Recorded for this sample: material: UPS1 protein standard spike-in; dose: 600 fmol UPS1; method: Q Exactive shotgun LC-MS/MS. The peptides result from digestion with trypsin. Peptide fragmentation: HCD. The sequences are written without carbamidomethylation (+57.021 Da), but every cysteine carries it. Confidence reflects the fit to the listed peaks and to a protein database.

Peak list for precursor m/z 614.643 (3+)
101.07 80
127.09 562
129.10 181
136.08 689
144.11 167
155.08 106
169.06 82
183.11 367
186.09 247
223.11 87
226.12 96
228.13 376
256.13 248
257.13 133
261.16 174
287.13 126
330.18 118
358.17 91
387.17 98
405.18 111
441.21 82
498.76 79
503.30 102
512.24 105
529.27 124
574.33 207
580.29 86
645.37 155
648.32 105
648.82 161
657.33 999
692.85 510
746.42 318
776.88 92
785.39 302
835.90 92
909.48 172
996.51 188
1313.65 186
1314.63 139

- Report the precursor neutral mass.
  In daltons, 1840.907, from (m/z − 1.00728) × 3.

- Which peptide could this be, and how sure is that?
  1) (carb)-KTGQAPGYSYTAANKNK | very high, 99%

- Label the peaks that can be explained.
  {"y2+": 261.16, "y4+": 503.30, "y5+": 574.33, "y6+": 645.37, "y7+": 746.42, "y8+": 909.48, "y9+": 996.51, "y9++": 498.76, "y10++": 580.29, "y12+": 1313.65, "y12++": 657.33, "y13++": 692.85, "y15++": 785.39, "y16++": 835.90, "b3+": 330.18, "b5+": 529.27, "y1-H2O+": 129.10, "y12-H2O++": 648.32, "y12-NH3++": 648.82, "y15-NH3++": 776.88, "b2-NH3+": 256.13, "b4-NH3+": 441.21, "b5-NH3+": 512.24, "a1+": 144.11, "PG-CO internal": 127.09, "PG internal": 155.08, "GQ internal": 186.09, "APG internal": 226.12, "GQA internal": 257.13, "TGQ internal": 287.13, "TGQA internal": 358.17, "PGYS internal": 405.18, "Imm-Q": 101.07, "Imm-Y": 136.08}

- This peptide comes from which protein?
  Cytochrome c (CYCS, P99999), residues 40 to 56.

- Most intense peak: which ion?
  The m/z 657.33 peak is y12++, meaning the last 12 residues (PGYSYTAANKNK), charge 2+.